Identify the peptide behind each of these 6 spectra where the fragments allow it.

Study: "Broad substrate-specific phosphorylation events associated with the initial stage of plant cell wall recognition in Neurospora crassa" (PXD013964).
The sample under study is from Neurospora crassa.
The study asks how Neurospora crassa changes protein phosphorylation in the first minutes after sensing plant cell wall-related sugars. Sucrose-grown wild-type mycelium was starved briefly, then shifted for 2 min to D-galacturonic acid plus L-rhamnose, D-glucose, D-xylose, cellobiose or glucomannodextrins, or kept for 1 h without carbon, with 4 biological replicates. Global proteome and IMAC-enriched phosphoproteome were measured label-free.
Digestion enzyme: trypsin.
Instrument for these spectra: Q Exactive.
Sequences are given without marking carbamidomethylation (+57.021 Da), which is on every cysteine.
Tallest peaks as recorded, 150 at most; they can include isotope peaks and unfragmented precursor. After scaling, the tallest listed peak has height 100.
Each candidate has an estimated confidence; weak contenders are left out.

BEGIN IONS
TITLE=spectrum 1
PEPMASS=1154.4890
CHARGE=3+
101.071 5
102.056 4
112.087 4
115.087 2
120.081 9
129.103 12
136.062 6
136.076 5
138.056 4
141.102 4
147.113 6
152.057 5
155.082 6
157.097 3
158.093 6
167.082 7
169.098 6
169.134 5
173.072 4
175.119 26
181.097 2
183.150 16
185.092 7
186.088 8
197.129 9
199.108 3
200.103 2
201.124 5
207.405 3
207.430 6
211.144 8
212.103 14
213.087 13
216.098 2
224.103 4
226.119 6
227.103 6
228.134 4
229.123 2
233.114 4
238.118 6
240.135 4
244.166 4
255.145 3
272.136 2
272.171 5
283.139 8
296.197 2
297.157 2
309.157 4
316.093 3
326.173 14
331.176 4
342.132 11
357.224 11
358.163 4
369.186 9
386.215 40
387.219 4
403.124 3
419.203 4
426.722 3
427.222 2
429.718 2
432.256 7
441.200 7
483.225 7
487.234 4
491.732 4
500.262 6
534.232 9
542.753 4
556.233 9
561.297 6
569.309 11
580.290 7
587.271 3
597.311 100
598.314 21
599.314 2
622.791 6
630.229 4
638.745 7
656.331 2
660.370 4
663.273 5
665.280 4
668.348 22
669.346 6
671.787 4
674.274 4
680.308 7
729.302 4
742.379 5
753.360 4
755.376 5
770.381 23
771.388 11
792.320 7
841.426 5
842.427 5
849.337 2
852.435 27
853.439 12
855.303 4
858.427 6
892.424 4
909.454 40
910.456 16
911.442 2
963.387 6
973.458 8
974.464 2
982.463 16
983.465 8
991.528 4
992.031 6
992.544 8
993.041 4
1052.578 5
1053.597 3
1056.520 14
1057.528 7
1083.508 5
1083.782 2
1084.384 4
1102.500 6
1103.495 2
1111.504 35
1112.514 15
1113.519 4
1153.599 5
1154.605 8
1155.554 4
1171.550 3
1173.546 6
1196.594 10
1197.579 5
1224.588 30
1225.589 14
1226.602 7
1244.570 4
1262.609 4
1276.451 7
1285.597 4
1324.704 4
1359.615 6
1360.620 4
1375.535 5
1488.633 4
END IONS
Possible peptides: {"ISRPDSNPDELPLDDDDS[Phospho]DNDFGPSAPNPNR": 0.99}
Backbone bonds with an ion: 19 of 30; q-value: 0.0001; Protein match: DUF3752 domain-containing protein (NCU02553, Q7SHR2); Protein positions: 31-61; Order taken from the database: I1-S2, P4-D5, P8-D9, P12-D19, P29-N30
Ion assignments:
m/z 175.119: y1
m/z 386.215: y3
m/z 500.262: y4
m/z 597.311: y5
m/z 668.348: y6
m/z 755.376: y7
m/z 852.435: y8
m/z 426.722: y8²⁺
m/z 909.454: y9
m/z 1056.520: y10
m/z 1171.550: y11
m/z 1285.597: y12
m/z 201.124: b2
m/z 357.224: b3
m/z 569.309: b5
m/z 656.331: b6
m/z 770.381: b7
m/z 982.463: b9
m/z 491.732: b9²⁺
m/z 1111.504: b10
m/z 1224.588: b11
m/z 158.093: y1-NH3
m/z 272.136: y2-NH3
m/z 369.186: y3-NH3
m/z 580.290: y5-NH3
m/z 892.424: y9-NH3
m/z 753.360: b7-NH3
m/z 1083.508: a10
m/z 1196.594: a11
m/z 141.102: int AP-CO
m/z 155.082: int GP
m/z 157.097: int PS-CO
m/z 167.082: int PS-H2O
m/z 169.098: int AP
m/z 183.150: int LP-CO
m/z 185.092: int PS
m/z 211.144: int LP
m/z 212.103: int NP
m/z 213.087: int PD
m/z 283.139: int APN
m/z 309.157: int PNP
m/z 326.173: int PLD
m/z 342.132: int PDE
m/z 358.163: int DEL
m/z 441.200: int PLDD
m/z 102.056: immonium E
m/z 112.087: immonium R-NH3
m/z 120.081: immonium F
m/z 387.219: y3 M+1
m/z 427.222: y8²⁺ M+1
m/z 598.314: y5 M+1
m/z 599.314: y5 M+2
m/z 669.346: y6 M+1
m/z 771.388: b7 M+1
m/z 853.439: y8 M+1
m/z 910.456: y9 M+1
m/z 983.465: b9 M+1
m/z 1057.528: y10 M+1
m/z 1112.514: b10 M+1
m/z 1113.519: b10 M+2
m/z 1225.589: b11 M+1
m/z 1226.602: b11 M+2

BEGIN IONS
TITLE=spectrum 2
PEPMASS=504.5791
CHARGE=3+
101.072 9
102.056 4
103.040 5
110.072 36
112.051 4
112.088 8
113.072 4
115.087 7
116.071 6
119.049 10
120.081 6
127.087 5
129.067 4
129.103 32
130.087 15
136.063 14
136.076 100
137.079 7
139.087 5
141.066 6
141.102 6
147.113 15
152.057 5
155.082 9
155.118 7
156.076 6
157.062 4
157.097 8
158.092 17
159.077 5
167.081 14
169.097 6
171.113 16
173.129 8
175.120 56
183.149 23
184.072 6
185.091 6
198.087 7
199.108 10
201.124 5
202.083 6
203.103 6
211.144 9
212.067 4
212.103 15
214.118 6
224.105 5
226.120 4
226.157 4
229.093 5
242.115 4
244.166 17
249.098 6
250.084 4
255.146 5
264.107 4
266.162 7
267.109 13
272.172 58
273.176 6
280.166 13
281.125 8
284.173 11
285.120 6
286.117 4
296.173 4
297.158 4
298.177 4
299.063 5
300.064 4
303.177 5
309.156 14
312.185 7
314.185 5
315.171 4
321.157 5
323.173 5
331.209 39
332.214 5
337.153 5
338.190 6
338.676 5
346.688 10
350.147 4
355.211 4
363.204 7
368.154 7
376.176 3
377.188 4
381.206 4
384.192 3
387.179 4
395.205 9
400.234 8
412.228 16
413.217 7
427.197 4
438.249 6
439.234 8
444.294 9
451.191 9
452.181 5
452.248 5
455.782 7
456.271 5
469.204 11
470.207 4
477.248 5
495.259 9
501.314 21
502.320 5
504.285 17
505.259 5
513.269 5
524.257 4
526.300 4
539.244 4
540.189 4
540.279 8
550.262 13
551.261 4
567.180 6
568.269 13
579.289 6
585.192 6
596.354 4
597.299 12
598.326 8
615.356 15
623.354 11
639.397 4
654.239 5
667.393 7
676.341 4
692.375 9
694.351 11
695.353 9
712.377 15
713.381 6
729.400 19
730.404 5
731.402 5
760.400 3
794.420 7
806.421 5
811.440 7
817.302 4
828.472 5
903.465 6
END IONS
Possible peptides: {"TTS[Phospho]NTVVNNGLGVR": 0.65, "TTSNT[Phospho]VVNNGLGVR": 0.15, "TT[Phospho]SNTVVNNGLGVR": 0.10}
The doubt is over which residue is modified.
Protein match: BAR domain-containing protein (NCU01068, Q1K8A1); Protein positions: 424-437
Ion assignments (top candidate):
m/z 175.120: y1
m/z 331.209: y3
m/z 444.294: y4
m/z 501.314: y5
m/z 615.356: y6
m/z 729.400: y7
m/z 828.472: y8
m/z 203.103: b2
m/z 585.192: b5
m/z 158.092: y1-NH3
m/z 314.185: y3-NH3
m/z 598.326: y6-NH3
m/z 712.377: y7-NH3
m/z 811.440: y8-NH3
m/z 185.091: b2-H2O
m/z 567.180: b5-H2O
m/z 286.117: int NNG
m/z 112.088: immonium R-NH3
m/z 332.214: y3 M+1
m/z 502.320: y5 M+1
m/z 713.381: y7-NH3 M+1
m/z 730.404: y7 M+1
m/z 731.402: y7 M+2

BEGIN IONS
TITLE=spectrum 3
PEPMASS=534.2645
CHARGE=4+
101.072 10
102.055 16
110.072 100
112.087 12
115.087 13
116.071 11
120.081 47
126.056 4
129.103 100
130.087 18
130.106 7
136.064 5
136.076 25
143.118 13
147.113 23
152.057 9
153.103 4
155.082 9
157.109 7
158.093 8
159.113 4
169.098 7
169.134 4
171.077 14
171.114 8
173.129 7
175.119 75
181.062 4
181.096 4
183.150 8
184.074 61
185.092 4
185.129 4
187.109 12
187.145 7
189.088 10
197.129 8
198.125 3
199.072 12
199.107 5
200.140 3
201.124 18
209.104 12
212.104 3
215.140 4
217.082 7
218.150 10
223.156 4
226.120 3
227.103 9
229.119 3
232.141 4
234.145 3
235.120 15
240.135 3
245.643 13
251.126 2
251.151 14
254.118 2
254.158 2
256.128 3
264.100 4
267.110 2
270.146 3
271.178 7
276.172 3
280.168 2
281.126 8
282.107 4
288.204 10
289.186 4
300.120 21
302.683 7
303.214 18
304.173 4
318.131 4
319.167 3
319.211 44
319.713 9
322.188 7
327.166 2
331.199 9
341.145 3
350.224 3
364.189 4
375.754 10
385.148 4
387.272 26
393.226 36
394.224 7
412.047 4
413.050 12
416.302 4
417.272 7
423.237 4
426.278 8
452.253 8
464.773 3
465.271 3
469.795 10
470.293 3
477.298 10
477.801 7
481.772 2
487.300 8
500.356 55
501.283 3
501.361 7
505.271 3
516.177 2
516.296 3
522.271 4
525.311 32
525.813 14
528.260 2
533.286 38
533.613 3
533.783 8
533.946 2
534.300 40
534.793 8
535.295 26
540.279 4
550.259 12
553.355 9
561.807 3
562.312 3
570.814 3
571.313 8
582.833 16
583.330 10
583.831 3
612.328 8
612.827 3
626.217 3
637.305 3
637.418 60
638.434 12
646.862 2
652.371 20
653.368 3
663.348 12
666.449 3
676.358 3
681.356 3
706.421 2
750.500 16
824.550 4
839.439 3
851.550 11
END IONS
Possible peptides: {"NPS[Phospho]LMGSDEAVSSLLHLKR": 0.55, "NPSLMGS[Phospho]DEAVSSLLHLKR": 0.35}
The doubt is over which residue is modified.
Protein match: VAD-2 (vad-2, V5IP15); Protein positions: 162-180
Ion assignments (top candidate):
m/z 175.119: y1
m/z 303.214: y2
m/z 416.302: y3
m/z 553.355: y4
m/z 477.298: y8²⁺
m/z 212.104: b2
m/z 157.109: y1-H2O
m/z 158.093: y1-NH3
m/z 200.140: y3-NH3²⁺
m/z 281.126: b3-H3PO4
m/z 102.055: immonium E
m/z 110.072: immonium H
m/z 112.087: immonium R-NH3
m/z 477.801: y8²⁺ M+1

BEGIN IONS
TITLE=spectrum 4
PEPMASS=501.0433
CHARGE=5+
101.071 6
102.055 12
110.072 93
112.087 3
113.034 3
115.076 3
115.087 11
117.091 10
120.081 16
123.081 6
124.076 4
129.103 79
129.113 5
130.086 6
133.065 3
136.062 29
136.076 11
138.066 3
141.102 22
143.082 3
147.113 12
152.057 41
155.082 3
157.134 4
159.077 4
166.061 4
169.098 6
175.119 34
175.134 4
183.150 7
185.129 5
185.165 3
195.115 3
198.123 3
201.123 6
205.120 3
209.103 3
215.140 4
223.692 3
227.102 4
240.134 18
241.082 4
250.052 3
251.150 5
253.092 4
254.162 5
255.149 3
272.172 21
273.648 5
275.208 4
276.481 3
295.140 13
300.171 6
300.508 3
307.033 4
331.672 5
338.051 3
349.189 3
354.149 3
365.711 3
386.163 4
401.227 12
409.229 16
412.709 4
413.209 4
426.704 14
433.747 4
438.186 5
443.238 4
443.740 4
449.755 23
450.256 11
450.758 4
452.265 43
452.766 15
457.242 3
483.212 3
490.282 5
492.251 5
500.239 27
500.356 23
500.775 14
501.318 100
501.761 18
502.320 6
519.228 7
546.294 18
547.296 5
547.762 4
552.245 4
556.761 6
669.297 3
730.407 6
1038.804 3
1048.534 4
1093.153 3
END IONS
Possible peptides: {"KDQQSQHM[Oxidation]IPQS[Phospho]VPAALHHPR": 0.85}
Backbone bonds with an ion: 9 of 20; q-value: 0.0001; Protein match: Nitrogen catabolic enzyme regulatory protein (nit-2, P19212); Protein positions: 292-312; Order taken from the database: K1-H7, M8-I9, P10-V13, A16-L17
Ion assignments:
m/z 175.119: y1
m/z 272.172: y2
m/z 409.229: y3
m/z 205.120: y3²⁺
m/z 546.294: y4
m/z 273.648: y4²⁺
m/z 730.407: y6
m/z 365.711: y6²⁺
m/z 401.227: y7²⁺
m/z 449.755: y8²⁺
m/z 300.171: y8³⁺
m/z 426.704: b7²⁺
m/z 556.761: b9²⁺
m/z 254.162: y2-H2O
m/z 255.149: y2-NH3
m/z 227.102: b2-NH3
m/z 483.212: b4-NH3
m/z 547.762: b9-H2O²⁺
m/z 240.134: int PAA
m/z 101.071: immonium Q
m/z 110.072: immonium H
m/z 112.087: immonium R-NH3
m/z 129.113: immonium R
m/z 300.508: y8³⁺ M+1
m/z 450.256: y8²⁺ M+1
m/z 450.758: y8²⁺ M+2
m/z 547.296: y4 M+1

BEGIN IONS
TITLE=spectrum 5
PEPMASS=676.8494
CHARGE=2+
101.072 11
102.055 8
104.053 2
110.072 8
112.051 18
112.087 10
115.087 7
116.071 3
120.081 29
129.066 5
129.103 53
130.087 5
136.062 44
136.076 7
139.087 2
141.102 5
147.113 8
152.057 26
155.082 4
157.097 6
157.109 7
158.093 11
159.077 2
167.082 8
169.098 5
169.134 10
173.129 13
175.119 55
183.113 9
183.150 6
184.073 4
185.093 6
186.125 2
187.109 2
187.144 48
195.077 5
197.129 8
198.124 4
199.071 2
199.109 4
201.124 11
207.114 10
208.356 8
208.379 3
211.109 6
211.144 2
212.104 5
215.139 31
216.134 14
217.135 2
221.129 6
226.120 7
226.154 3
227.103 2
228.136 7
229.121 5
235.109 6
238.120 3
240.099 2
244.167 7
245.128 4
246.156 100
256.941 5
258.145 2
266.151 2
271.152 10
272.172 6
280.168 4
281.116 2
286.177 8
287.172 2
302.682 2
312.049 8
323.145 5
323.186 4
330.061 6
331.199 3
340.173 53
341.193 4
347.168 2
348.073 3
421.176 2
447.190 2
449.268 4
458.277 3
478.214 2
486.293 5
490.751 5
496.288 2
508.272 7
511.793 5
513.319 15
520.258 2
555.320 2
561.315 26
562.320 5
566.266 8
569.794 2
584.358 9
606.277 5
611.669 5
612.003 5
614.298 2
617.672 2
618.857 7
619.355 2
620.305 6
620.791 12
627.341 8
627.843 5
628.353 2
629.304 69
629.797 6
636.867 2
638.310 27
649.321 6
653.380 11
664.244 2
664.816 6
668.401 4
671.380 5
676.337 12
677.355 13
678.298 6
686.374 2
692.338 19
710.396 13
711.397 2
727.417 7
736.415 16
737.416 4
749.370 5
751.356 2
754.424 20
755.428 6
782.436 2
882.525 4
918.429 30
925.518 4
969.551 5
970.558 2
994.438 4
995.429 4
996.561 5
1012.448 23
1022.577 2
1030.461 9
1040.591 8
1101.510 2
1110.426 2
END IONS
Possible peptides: {"TLASKTS[Phospho]APQLR": 0.50, "TLASKT[Phospho]SAPQLR": 0.45}
The doubt is over which residue is modified.
Protein match: Uncharacterized protein (NCU05575, Q7S6Y8); Protein positions: 342-353
Ion assignments (top candidate):
m/z 175.119: y1
m/z 513.319: y4
m/z 584.358: y5
m/z 751.356: y6
m/z 490.751: y8²⁺
m/z 569.794: y10²⁺
m/z 215.139: b2
m/z 286.177: b3
m/z 157.109: y1-H2O
m/z 158.093: y1-NH3
m/z 496.288: y4-NH3
m/z 653.380: y6-H3PO4
m/z 754.424: y7-H3PO4
m/z 882.525: y8-H3PO4
m/z 969.551: y9-H3PO4
m/z 1040.591: y10-H3PO4
m/z 197.129: b2-H2O
m/z 671.380: b7-H3PO4
m/z 187.144: a2
m/z 101.072: immonium Q
m/z 112.087: immonium R-NH3
m/z 755.428: y7-H3PO4 M+1
m/z 970.558: y9-H3PO4 M+1

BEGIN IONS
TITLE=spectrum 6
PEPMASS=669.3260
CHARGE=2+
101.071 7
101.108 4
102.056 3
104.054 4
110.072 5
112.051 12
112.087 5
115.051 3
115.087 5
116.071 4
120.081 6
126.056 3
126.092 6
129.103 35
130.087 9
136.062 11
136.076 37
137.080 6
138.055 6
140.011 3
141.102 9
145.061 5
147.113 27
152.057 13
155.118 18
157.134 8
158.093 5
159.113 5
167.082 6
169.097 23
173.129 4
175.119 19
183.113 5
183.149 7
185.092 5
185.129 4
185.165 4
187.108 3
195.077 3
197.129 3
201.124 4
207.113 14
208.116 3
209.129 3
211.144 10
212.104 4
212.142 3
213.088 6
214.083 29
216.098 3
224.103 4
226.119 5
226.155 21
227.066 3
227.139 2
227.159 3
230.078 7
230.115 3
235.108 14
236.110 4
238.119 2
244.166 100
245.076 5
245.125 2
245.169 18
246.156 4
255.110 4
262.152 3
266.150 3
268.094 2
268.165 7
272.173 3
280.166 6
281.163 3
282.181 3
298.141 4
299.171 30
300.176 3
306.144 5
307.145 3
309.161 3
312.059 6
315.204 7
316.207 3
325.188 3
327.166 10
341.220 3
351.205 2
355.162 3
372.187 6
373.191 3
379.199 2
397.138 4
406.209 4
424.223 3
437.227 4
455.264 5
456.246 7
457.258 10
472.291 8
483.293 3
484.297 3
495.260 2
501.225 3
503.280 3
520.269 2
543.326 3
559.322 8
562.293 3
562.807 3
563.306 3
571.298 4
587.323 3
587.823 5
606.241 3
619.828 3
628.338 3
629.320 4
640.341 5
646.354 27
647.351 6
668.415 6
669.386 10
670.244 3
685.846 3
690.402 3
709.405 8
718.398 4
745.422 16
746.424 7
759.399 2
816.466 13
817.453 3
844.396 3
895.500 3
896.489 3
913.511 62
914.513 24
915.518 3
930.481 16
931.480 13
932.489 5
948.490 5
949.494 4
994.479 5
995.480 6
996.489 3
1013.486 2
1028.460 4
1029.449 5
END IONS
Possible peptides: {"SGS[Phospho]LPAVSSPLSR": 0.95}
Backbone bonds with an ion: 10 of 12; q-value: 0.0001; Protein match: Uncharacterized protein (NCU07541, Q7S307); Protein positions: 397-409; Order taken from the database: S1-G2, P10-L11
Ion assignments:
m/z 175.119: y1
m/z 262.152: y2
m/z 472.291: y4
m/z 559.322: y5
m/z 646.354: y6
m/z 745.422: y7
m/z 816.466: y8
m/z 913.511: y9
m/z 457.258: y9²⁺
m/z 145.061: b2
m/z 312.059: b3
m/z 158.093: y1-NH3
m/z 245.125: y2-NH3
m/z 455.264: y4-NH3
m/z 628.338: y6-H2O
m/z 629.320: y6-NH3
m/z 895.500: y9-H2O
m/z 896.489: y9-NH3
m/z 214.083: b3-H3PO4
m/z 327.166: b4-H3PO4
m/z 424.223: b5-H3PO4
m/z 495.260: b6-H3PO4
m/z 268.165: int PAV
m/z 282.181: int LPA
m/z 112.087: immonium R-NH3
m/z 746.424: y7 M+1
m/z 914.513: y9 M+1
m/z 915.518: y9 M+2